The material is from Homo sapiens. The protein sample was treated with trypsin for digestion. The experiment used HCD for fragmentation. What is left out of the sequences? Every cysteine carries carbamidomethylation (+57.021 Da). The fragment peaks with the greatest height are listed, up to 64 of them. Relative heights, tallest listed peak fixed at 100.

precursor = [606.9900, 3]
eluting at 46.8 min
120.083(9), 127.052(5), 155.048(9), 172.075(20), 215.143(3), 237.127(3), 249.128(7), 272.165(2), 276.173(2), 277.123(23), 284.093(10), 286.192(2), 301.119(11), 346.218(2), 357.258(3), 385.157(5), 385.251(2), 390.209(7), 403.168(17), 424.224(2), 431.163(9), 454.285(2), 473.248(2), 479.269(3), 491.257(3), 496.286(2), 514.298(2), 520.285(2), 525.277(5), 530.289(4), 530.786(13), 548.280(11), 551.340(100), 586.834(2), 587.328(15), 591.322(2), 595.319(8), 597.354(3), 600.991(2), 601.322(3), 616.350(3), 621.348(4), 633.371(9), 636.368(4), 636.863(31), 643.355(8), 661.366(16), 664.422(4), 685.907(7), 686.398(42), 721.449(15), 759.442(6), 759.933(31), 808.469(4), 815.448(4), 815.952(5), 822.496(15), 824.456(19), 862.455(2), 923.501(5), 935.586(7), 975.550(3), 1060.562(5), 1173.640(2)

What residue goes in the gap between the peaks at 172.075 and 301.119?
Between the peaks lies a gap of 129.044, matching glutamate (E), for which the residue mass is 129.043.

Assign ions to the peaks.
y12++	686.398
y11++	636.863
y13++	759.933
b2+	172.075
y14++	824.456
y10++	587.328
y9++	530.786
b3+	301.119
b3-NH3+	284.093
b2-NH3+	155.048
imm(F)	120.083
b4-NH3+	431.163
y9+	1060.562
y4+	525.277
y8+	923.501
y14-H2O++ isotope	815.952
y7+	808.469
y14-H2O++	815.448
precursor-NH3+++	601.322
internal-GIIT	385.251
precursor-H2O+++	600.991
y10+	1173.640
internal-FVV	346.218
y3+	424.224

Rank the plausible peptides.
GNEFVVIHN[Deamidated]GIITNYK (confidence 99%)

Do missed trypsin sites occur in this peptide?
There are none.

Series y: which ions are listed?
y3, y4, y7, y8, y9, y10, y11, y12, y13 and y14.

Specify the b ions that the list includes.
b2 and b3.

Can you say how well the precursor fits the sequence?
The expected m/z is 606.9843, making the error +9.3 ppm.